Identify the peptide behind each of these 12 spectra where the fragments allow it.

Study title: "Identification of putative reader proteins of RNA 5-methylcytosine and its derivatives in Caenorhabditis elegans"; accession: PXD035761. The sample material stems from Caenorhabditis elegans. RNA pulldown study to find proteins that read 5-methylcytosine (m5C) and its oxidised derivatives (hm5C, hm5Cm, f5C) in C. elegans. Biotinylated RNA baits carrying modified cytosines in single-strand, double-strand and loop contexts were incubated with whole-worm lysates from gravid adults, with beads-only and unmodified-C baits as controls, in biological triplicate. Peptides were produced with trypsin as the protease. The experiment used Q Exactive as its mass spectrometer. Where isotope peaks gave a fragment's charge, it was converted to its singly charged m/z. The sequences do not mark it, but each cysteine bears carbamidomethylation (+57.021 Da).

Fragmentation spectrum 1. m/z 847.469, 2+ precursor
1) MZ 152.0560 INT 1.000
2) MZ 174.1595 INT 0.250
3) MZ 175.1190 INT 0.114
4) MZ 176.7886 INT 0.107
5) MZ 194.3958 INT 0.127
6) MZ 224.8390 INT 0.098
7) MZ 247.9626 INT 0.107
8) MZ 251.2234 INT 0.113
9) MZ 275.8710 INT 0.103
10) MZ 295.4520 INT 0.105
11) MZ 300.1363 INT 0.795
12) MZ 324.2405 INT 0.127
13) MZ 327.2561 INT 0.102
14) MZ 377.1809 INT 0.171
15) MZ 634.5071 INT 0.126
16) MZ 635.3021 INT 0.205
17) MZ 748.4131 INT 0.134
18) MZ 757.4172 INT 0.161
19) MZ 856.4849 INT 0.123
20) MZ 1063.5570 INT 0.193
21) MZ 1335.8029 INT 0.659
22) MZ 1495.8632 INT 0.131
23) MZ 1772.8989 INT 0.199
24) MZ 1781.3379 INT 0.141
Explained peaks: 175.12 is y1 | 757.42 is y7 | 856.48 is y8 | 1335.80 is y13 | 748.41 is y14²⁺
Call: TPCPGILVVSPEGVLR [probable]
Monoisotopic mass: 1692.9233 Da

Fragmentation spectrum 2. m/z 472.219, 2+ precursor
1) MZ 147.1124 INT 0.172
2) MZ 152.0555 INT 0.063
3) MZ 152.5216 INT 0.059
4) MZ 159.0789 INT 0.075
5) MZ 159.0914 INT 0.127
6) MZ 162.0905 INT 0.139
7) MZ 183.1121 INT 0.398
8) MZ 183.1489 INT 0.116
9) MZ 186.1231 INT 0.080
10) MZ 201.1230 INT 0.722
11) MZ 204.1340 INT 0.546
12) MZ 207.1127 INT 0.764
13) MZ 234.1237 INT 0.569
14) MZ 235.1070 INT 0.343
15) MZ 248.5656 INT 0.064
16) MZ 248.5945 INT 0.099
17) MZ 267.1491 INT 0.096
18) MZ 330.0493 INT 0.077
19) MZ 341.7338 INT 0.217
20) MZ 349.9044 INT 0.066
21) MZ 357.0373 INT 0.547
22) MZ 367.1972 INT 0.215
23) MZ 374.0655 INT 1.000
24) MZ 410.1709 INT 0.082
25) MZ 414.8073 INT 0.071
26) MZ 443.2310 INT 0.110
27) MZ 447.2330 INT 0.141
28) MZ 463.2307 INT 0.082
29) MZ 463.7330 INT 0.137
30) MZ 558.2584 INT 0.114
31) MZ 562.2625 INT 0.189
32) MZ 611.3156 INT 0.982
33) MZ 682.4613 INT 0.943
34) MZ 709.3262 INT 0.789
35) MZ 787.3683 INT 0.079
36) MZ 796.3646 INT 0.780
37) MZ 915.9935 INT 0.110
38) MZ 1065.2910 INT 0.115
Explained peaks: 147.11 is y1 | 204.13 is y2 | 447.23 is y4 | 562.26 is y5 | 709.33 is y6 | 796.36 is y7 | 235.11 is b2 | 186.12 is y2-H2O | 207.11 is a2 | 159.09 is imm W
Call: FSFDGWGK [secure]
Monoisotopic mass: 942.4236 Da

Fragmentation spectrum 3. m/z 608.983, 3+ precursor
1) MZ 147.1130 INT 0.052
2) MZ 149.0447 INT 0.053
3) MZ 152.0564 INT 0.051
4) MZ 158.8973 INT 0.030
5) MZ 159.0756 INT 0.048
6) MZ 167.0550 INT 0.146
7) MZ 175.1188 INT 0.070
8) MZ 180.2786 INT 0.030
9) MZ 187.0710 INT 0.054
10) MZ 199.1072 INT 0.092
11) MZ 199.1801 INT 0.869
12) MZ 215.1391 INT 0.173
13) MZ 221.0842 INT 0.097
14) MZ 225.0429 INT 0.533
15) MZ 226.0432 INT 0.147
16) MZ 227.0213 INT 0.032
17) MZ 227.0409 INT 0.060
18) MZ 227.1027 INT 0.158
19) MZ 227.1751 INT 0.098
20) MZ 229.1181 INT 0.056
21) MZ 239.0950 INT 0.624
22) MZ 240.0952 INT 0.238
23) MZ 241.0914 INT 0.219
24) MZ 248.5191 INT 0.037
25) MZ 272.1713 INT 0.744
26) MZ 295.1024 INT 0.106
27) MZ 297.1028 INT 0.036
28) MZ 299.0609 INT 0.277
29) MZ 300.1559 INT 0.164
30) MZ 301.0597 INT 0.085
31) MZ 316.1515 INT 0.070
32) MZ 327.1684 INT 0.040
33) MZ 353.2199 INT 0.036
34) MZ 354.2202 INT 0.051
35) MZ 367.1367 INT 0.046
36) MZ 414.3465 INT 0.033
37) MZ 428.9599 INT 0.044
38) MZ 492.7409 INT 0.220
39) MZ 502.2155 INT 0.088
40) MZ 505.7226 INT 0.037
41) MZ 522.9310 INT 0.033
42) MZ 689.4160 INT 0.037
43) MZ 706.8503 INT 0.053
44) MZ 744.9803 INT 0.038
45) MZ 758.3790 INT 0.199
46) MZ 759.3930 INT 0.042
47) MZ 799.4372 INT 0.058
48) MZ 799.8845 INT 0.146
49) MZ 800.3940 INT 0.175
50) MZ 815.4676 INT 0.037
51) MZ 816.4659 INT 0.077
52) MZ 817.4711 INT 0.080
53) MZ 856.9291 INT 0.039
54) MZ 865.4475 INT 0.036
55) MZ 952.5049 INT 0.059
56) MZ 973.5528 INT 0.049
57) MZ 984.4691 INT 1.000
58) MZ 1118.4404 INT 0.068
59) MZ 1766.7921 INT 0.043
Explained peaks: 147.11 is y1 | 758.38 is y6 | 984.47 is y8 | 492.74 is y8²⁺ | 706.85 is y12²⁺ | 799.88 is y14²⁺ | 227.18 is b2 | 199.18 is a2 | 300.16 is internal IDA | 316.15 is internal LDS
Call: LIDALDSLPEPDRNEK [probable]
Monoisotopic mass: 1823.9265 Da

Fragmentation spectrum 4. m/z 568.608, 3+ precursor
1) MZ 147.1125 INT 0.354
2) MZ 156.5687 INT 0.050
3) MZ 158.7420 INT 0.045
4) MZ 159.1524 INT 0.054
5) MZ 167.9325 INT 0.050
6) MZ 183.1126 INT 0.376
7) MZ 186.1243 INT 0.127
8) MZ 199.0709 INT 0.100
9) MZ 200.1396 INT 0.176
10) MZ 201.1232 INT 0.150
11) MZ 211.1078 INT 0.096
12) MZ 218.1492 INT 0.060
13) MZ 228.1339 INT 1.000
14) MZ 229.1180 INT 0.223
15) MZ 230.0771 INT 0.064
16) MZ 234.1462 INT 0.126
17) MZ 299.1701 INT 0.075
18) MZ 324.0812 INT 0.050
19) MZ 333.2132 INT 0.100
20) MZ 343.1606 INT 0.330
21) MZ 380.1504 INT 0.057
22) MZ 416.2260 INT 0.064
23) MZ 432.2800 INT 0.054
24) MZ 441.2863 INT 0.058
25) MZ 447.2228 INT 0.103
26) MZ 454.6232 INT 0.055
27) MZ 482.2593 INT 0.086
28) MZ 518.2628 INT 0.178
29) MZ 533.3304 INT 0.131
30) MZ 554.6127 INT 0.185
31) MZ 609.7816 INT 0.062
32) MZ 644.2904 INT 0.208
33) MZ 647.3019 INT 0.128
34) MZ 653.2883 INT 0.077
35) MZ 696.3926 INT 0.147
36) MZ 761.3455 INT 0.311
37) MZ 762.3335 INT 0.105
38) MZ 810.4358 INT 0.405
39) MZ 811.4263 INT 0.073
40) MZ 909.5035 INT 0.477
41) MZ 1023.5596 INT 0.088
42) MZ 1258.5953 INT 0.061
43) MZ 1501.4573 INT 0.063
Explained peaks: 147.11 is y1 | 218.15 is y2 | 447.22 is y4 | 518.26 is y5 | 647.30 is y6 | 761.35 is y7 | 229.12 is b2 | 343.16 is b3 | 200.14 is y2-H2O | 211.11 is b2-H2O | 201.12 is a2 | 299.17 is internal NLA
Call: LDNLAVDTTNEANDAK [secure]
Monoisotopic mass: 1702.8010 Da

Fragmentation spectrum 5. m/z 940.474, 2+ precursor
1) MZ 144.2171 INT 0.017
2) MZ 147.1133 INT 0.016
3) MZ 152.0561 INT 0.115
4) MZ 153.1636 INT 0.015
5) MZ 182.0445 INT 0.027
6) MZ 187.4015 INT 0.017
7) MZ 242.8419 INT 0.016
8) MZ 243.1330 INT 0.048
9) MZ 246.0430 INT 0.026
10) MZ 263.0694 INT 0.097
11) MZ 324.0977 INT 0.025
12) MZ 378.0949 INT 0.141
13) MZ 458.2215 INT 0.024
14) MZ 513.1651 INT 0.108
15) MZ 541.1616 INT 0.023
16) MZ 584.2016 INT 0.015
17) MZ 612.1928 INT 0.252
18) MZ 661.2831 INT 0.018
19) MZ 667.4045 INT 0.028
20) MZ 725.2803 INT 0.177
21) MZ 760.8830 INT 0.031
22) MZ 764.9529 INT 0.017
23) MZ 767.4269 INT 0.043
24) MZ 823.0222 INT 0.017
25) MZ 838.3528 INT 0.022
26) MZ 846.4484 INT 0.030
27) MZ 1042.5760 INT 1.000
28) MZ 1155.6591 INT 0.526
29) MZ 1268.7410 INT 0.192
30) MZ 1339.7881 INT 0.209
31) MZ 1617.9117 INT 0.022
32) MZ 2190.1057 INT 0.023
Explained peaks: 147.11 is y1 | 846.45 is y7 | 1042.58 is y9 | 1155.66 is y10 | 1268.74 is y11 | 1339.79 is y12 | 263.07 is b2 | 378.09 is b3 | 541.16 is b4 | 612.19 is b5 | 725.28 is b6 | 838.35 is b7 | 661.28 is b6-CH4SO | 513.17 is a4 | 584.20 is a5 | 243.13 is internal IE | 458.22 is internal DTQL
Call: DM[Oxidation]DYAILPVDTQLIEK [secure]
Monoisotopic mass: 1878.9285 Da

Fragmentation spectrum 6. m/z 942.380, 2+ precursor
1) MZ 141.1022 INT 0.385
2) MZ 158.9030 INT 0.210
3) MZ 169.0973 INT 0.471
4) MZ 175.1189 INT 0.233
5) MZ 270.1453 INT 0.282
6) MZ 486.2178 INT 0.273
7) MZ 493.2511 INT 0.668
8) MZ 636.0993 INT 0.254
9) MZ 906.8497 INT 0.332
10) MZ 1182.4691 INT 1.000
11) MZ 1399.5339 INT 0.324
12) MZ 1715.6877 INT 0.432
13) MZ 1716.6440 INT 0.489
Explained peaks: 175.12 is y1 | 493.25 is y4 | 1182.47 is y11 | 906.85 is y17²⁺ | 169.10 is b2 | 270.15 is b3 | 486.22 is b5 | 141.10 is a2
Call: APTTDSEDSDDDAAGFNR [probable]
Monoisotopic mass: 1882.7453 Da

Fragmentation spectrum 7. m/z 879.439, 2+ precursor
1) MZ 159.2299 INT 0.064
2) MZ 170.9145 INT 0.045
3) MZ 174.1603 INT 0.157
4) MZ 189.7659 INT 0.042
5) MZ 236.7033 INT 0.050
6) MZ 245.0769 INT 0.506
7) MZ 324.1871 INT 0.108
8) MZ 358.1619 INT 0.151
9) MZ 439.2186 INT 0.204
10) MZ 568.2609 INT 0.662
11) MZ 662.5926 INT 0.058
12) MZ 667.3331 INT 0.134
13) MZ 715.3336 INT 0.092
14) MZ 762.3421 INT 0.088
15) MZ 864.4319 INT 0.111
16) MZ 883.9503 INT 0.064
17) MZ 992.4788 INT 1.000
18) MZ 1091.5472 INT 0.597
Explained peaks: 992.48 is y9 | 1091.55 is y10 | 439.22 is b4 | 568.26 is b5 | 667.33 is b6 | 245.08 is internal DE | 358.16 is internal LDE
Call: [Gln->pyro-Glu]-QVLDEVVGASTQYTHK [probable]
Monoisotopic mass: 1756.8632 Da

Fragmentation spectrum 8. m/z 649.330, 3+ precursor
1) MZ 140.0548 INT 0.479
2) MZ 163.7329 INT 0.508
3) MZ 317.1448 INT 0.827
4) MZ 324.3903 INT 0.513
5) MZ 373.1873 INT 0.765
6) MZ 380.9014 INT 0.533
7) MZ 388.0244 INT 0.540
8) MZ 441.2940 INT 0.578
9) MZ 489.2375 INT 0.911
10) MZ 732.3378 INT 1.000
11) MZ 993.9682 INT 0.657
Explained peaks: 489.24 is y5 | 732.34 is y7 | 317.14 is b3 | 373.19 is internal PQF
Call: STQVPQFLLEAGWAADGR [uncertain]

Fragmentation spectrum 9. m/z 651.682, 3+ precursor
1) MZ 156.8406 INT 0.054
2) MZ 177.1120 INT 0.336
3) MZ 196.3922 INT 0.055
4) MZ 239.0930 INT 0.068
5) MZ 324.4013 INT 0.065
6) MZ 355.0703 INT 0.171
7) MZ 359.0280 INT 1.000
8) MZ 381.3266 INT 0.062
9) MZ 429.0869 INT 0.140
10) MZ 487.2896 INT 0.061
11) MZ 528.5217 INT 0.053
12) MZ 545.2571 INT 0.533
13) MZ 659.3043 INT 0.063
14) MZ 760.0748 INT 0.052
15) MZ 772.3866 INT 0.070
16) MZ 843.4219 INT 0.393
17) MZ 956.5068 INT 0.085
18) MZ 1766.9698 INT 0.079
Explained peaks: 545.26 is y5 | 659.30 is y6 | 772.39 is y7 | 843.42 is y8 | 956.51 is y9
Call: GVQSILDGNILAINPGEDK [probable]
Monoisotopic mass: 1952.0215 Da

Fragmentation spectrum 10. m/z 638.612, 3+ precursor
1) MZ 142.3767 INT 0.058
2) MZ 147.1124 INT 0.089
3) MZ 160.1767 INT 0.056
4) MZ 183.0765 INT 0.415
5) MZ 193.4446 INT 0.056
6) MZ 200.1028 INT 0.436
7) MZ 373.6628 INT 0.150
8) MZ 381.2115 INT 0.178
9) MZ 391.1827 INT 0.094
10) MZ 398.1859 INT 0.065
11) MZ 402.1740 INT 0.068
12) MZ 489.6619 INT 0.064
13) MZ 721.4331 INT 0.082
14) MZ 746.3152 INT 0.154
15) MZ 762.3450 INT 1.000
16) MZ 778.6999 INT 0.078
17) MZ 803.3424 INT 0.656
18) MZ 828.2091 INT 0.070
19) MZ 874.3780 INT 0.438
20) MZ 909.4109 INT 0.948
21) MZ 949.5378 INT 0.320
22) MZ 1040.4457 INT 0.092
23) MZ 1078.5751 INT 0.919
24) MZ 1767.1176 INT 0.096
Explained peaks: 147.11 is y1 | 391.18 is y3 | 746.32 is y6 | 373.66 is y6²⁺ | 803.34 is y7 | 402.17 is y7²⁺ | 874.38 is y8 | 762.35 is b6 | 909.41 is b7 | 1040.45 is b8
Call: FRDDLDFMAGPEEDEK [probable]
Monoisotopic mass: 1912.8149 Da

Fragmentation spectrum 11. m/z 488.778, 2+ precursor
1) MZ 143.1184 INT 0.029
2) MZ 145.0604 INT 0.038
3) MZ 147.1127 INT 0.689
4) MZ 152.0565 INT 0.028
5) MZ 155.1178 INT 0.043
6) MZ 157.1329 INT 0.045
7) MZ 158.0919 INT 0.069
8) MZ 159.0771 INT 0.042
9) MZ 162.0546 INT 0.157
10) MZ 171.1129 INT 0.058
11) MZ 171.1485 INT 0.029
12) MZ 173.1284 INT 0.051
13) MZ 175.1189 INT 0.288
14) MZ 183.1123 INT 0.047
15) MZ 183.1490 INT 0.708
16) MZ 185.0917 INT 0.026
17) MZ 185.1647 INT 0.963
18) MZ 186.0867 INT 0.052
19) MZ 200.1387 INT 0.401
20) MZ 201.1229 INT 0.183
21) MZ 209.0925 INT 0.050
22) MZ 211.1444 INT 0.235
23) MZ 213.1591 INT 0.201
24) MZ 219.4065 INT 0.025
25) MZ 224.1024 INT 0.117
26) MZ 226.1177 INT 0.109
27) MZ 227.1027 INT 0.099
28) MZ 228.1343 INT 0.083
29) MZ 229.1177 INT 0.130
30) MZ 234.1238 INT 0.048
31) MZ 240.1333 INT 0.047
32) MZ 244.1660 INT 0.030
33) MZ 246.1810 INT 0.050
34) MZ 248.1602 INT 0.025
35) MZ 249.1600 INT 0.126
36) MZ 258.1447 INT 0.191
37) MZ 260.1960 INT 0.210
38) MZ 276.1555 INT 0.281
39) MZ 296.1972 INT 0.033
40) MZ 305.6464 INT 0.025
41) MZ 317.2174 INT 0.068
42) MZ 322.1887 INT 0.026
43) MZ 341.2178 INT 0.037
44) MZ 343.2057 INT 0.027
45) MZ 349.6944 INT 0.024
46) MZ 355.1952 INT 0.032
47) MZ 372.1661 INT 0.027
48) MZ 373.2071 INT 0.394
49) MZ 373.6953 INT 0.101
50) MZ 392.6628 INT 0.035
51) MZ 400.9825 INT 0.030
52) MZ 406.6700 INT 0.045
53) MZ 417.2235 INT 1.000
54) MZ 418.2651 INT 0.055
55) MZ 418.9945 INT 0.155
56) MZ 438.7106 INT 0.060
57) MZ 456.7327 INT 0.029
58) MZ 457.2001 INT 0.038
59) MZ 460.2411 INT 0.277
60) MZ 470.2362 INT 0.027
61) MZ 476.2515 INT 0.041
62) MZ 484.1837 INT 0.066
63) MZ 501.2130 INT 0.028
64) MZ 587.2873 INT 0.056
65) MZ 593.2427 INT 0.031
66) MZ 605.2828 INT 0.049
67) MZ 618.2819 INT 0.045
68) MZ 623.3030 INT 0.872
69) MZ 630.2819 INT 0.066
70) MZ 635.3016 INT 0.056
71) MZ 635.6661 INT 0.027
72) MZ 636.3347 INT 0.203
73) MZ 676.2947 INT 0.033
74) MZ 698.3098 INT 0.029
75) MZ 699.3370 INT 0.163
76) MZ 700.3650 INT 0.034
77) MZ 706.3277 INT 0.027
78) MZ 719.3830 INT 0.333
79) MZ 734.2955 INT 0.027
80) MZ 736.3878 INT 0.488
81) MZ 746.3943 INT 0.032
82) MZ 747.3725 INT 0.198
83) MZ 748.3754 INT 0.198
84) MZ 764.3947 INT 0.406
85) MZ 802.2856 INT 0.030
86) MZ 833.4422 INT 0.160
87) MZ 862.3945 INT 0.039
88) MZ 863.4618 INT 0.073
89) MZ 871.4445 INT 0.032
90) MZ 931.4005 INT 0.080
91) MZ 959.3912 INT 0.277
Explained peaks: 147.11 is y1 | 246.18 is y2 | 317.22 is y3 | 418.27 is y4 | 636.33 is y6 | 764.39 is y7 | 863.46 is y8 | 213.16 is b2 | 341.22 is b3 | 201.12 is y4-NH3²⁺ | 747.37 is y7-NH3 | 373.70 is y7-H2O²⁺ | 185.16 is a2
Call: IVQSMTAVK [secure]
Monoisotopic mass: 975.5423 Da

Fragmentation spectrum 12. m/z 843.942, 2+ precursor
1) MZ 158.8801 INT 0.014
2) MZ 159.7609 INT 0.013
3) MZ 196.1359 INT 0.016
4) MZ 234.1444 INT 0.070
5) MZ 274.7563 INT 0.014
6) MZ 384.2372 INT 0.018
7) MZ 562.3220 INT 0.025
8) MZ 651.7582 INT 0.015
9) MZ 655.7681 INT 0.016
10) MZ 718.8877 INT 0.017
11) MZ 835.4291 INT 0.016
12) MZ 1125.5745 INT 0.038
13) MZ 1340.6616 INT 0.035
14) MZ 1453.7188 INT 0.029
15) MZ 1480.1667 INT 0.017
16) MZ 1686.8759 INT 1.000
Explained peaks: 234.14 is y2 | 562.32 is y5 | 384.24 is b3 | 1125.57 is b11 | 1340.66 is b13 | 835.43 is prec-NH3²⁺ | 1686.88 is prec
Call: NLRPQTATGADTNLSK [probable]
Monoisotopic mass: 1685.8697 Da